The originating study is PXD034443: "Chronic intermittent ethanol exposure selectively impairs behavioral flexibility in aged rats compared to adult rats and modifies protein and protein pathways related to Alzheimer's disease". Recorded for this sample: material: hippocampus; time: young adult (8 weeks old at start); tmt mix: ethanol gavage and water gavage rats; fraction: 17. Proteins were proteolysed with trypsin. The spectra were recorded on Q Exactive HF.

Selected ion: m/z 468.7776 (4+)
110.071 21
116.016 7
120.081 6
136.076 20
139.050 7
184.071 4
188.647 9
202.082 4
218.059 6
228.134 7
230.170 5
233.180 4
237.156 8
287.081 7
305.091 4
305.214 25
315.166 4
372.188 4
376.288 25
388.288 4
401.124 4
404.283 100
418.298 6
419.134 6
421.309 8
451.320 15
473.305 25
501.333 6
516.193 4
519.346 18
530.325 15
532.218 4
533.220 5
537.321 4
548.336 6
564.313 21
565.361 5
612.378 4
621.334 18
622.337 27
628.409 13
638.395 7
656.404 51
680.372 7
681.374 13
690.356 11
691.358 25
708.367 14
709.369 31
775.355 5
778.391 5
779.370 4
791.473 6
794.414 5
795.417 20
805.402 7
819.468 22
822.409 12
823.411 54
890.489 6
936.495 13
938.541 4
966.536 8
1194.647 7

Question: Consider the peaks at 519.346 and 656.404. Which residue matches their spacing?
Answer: The peaks are 137.058 apart, matching histidine (H) with residue mass 137.059.

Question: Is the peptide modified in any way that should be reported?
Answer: Yes, the peptide is modified: a TMTpro tag on the N-terminus and a TMTpro tag on K10.

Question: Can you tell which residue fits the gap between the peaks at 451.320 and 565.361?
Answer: Here the gap is 114.041, a match for asparagine (N) with its residue mass of 114.043.

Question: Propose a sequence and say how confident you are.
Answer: [TMTpro]-ITHYFIDLNK[TMTpro]
P(correct): 99%

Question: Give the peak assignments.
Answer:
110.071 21 imm(H)
116.016 7 ?
120.081 6 imm(F)
136.076 20 imm(Y)
139.050 7 ?
184.071 4 ?
188.647 9 ?
202.082 4 ?
218.059 6 ?
228.134 7 ?
230.170 5 ?
233.180 4 ?
237.156 8 ?
287.081 7 ?
305.091 4 ?
305.214 25 intact tag
315.166 4 ?
372.188 4 ?
376.288 25 ?
388.288 4 ?
401.124 4 ?
404.283 100 ?
418.298 6 b1
419.134 6 ?
421.309 8 ?
451.320 15 y1
473.305 25 ?
501.333 6 b2-18
516.193 4 ?
519.346 18 b2
530.325 15 ?
532.218 4 ?
533.220 5 ?
537.321 4 ?
548.336 6 y2-17
564.313 21 ?
565.361 5 y2
612.378 4 ?
621.334 18 ?
622.337 27 ?
628.409 13 a3
638.395 7 b3-18
656.404 51 b3
680.372 7 ?
681.374 13 ?
690.356 11 ?
691.358 25 ?
708.367 14 ?
709.369 31 ?
775.355 5 ?
778.391 5 ?
779.370 4 ?
791.473 6 a4
794.414 5 ?
795.417 20 ?
805.402 7 ?
819.468 22 b4
822.409 12 ?
823.411 54 ?
890.489 6 ?
936.495 13 ?
938.541 4 a5
966.536 8 b5
1194.647 7 b7

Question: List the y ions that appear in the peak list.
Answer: y1 and y2.

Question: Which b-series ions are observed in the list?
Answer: b1, b2, b3, b4, b5 and b7.

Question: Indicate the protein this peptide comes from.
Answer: Phytanoyl-CoA hydroxylase-interacting protein-like (Phyhipl, Q6AYN4), residues 79 to 88; number of other genes with the same peptide: 1.

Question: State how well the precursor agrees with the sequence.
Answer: The calculated m/z is 468.7773, so the error is +0.6 ppm.